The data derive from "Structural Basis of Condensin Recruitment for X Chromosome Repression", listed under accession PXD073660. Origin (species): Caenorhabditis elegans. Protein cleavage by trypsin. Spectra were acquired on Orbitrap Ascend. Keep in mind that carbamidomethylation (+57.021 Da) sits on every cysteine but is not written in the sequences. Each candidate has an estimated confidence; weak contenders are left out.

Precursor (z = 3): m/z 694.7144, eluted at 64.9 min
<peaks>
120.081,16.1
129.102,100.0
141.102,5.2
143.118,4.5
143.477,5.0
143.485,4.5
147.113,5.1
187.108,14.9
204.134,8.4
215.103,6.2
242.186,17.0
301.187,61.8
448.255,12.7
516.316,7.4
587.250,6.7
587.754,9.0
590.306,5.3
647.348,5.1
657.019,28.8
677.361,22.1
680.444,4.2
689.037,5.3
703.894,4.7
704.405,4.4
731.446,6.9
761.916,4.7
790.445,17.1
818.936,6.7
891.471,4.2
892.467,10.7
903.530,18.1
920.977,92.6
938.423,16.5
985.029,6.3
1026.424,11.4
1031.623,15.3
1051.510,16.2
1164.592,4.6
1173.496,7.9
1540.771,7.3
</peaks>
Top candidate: unassigned
Observed mass: 2081.121 Da